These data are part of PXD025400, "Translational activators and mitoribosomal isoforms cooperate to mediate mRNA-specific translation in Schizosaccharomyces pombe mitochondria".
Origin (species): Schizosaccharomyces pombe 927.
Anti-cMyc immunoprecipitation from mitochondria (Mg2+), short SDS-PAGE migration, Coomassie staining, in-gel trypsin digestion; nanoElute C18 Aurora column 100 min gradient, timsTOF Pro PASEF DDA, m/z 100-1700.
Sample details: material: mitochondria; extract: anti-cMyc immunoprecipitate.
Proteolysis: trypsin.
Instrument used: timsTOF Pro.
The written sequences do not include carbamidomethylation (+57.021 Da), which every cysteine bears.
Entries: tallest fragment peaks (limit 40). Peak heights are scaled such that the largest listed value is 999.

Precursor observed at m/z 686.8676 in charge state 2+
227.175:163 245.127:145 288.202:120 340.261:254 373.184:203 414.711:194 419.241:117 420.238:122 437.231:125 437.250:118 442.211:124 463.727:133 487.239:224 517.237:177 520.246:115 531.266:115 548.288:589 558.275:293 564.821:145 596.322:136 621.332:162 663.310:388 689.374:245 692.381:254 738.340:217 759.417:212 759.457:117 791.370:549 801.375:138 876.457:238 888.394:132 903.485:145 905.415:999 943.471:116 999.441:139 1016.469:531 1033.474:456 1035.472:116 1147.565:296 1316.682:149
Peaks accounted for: y2 288.202 | y3 419.241 | y4 548.288 | y5 663.310 | y6 791.370 | y7 905.415 | y8 1033.474 | y8 2+ 517.237 | b2 227.175 | b3 340.261 | y4-NH3 531.266 | y7-NH3 888.394
Match: LLIQNQDEMIR
Match confidence: 99%
Mods: none
Chemical formula: C58H101N17O19S
Matched intensity: 44%
Source protein: ADP,ATP carrier protein (anc1, Q09188)
Location: 53-63
Organism: Schizosaccharomyces pombe
Order not fixed by the main ion series: I10-R11